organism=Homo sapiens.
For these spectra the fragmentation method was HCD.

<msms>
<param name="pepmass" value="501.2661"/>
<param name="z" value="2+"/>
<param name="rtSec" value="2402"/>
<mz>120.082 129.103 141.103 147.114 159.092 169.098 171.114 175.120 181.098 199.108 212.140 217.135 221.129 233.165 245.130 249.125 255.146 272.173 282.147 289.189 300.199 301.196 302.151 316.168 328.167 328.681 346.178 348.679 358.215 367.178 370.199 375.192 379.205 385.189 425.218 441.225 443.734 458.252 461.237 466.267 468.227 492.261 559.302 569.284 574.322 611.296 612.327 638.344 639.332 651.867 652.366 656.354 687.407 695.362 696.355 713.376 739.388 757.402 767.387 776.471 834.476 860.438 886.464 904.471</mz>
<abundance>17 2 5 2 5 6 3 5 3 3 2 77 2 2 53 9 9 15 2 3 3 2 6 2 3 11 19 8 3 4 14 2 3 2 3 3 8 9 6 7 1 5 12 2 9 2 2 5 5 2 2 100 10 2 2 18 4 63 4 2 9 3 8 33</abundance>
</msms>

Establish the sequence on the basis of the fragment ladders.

Converting the precursor at m/z 501.2661 (2+) to neutral mass gives 1000.518 Da.

Starting from water plus a proton (19.018), the y series reads from the C-terminus:
y1 175.120: +156.102 = R
y2 272.173: +97.053 = P
y3 458.252: +186.079 = W
y4 559.302: +101.050 = T
y5 656.354: +97.052 = P
y6 757.402: +101.048 = T
y7 904.471: +147.069 = F
Last y ion to MH+: 97.05 = P

b series, N-terminal residue first, counted from a proton (1.007):
b2 245.130: +244.123 = a gap that fits F + P, or L/I + M (order open)
b3 346.178: +101.048 = T

The matched peptide reads PFTPTWPR and has a calculated mass of 1000.513 Da.

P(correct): 0.99
Interpreted peaks: 656.354 = y5 | 217.135 = a2 | 757.402 = y6 | 245.130 = b2 | 904.471 = y7 | 346.178 = b3 | 120.082 = imm F | 272.173 = y2 | 370.199 = y6-H2O++ | 559.302 = y4 | 328.681 = y5++ | 249.125 = internal FT | 458.252 = y3 | 255.146 = y2-NH3 | 886.464 = y7-H2O | 443.734 = y7-H2O++ | 492.261 = prec-H2O++ | 638.344 = y5-H2O | 159.092 = imm W | 175.120 = y1 | 639.332 = y5-NH3 | 739.388 = y6-H2O | 367.178 = internal PTW-H2O | 425.218 = b4-H2O | 181.098 = internal TP-H2O | 379.205 = y6++ | 328.167 = b3-H2O | 199.108 = internal TP | 441.225 = y3-NH3 | 171.114 = internal TP-CO | 385.189 = internal PTW | 221.129 = internal FT-CO